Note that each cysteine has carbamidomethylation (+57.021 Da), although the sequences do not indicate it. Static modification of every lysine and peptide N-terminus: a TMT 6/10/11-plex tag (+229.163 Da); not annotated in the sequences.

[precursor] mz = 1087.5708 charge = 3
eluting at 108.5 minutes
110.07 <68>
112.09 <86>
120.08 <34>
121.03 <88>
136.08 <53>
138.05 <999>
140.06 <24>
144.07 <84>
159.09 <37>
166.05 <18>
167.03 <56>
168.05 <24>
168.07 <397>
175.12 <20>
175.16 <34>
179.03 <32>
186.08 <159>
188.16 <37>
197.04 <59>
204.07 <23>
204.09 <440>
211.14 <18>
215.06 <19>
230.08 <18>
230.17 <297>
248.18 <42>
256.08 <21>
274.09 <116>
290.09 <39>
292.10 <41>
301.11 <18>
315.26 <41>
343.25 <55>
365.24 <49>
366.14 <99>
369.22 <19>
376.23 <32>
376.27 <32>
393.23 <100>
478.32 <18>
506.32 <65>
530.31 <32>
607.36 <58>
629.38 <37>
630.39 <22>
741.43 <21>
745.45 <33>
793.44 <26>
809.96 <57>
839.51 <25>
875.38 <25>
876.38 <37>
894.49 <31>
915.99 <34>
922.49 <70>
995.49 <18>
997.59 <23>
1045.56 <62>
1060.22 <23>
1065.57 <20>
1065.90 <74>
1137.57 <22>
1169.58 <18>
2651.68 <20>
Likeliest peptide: YLTWEPLKEPDQTNM[+15.9949]FAVTSM[+15.9949]LR
Probability: 90%
Modifications: oxidation on M15 and oxidation on M21; Molecular formula: C141[13C]8H232N32[15N]2O43S2; Theoretical neutral mass: 3259.6663 Da; Precursor mass error: +7.4 ppm; Matched intensity: 23%; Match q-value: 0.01
Peak identities:
110.07 <68> "?"
112.09 <86> "imm. R-NH3"
120.08 <34> "imm. F"
121.03 <88> "?"
136.08 <53> "imm. Y"
138.05 <999> "?"
140.06 <24> "?"
144.07 <84> "?"
159.09 <37> "imm. W"
166.05 <18> "?"
167.03 <56> "?"
168.05 <24> "?"
168.07 <397> "?"
175.12 <20> "y1"
175.16 <34> "?"
179.03 <32> "?"
186.08 <159> "?"
188.16 <37> "?"
197.04 <59> "?"
204.07 <23> "?"
204.09 <440> "?"
211.14 <18> "?"
215.06 <19> "?"
230.08 <18> "?"
230.17 <297> "tag ion"
248.18 <42> "?"
256.08 <21> "?"
274.09 <116> "?"
290.09 <39> "?"
292.10 <41> "?"
301.11 <18> "?"
315.26 <41> "?"
343.25 <55> "?"
365.24 <49> "a1"
366.14 <99> "?"
369.22 <19> "?"
376.23 <32> "?"
376.27 <32> "?"
393.23 <100> "b1"
478.32 <18> "a2"
506.32 <65> "b2"
530.31 <32> "?"
607.36 <58> "b3"
629.38 <37> "?"
630.39 <22> "?"
741.43 <21> "?"
745.45 <33> "b8^2"
793.44 <26> "b4"
809.96 <57> "b9^2"
839.51 <25> "?"
875.38 <25> "?"
876.38 <37> "?"
894.49 <31> "a5"
915.99 <34> "b11^2"
922.49 <70> "b5"
995.49 <18> "?"
997.59 <23> "?"
1045.56 <62> "?"
1060.22 <23> "?"
1065.57 <20> "?"
1065.90 <74> "?"
1137.57 <22> "y10-CH4SO"
1169.58 <18> "?"
2651.68 <20> "?"

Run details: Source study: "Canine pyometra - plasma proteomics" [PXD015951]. Material from Canis lupus familiaris was analysed. The proteins underwent trypsin digestion. Instrument used: Q Exactive Plus.